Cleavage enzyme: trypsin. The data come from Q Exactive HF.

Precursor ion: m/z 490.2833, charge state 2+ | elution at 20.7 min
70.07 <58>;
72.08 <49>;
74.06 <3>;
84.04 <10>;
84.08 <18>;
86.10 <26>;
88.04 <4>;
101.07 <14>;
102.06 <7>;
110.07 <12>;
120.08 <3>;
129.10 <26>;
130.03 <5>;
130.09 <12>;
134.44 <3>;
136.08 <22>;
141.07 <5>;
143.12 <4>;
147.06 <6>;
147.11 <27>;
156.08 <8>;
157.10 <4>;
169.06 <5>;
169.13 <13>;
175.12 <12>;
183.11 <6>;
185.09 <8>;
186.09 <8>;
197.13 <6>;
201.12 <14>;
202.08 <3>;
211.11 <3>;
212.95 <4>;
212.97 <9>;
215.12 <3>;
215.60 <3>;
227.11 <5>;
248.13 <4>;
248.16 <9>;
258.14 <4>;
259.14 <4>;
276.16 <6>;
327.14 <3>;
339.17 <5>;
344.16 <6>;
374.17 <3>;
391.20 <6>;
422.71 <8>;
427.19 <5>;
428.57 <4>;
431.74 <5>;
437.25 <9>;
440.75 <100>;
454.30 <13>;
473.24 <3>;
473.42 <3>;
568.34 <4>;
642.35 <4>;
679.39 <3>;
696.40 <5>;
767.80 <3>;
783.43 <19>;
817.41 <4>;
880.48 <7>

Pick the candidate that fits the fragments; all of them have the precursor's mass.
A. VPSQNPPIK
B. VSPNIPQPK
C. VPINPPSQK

Answer: A
Matches among the b and y ions: 8 for A, 4 for B and 5 for C.

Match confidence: 0.99
Fragment assignments:
mz,ion
147.11,y1
454.30,y4
568.34,y5
696.40,y6
783.43,y7
880.48,y8
440.75,y8 2+
197.13,b2
129.10,y1-H2O
130.09,y1-NH3
431.74,y8-H2O 2+
169.13,a2
157.10,internal PS-CO
185.09,internal PS
70.07,imm P
72.08,imm V
84.04,imm Q-NH3
84.08,imm K-NH3
86.10,imm L/I
101.07,imm Q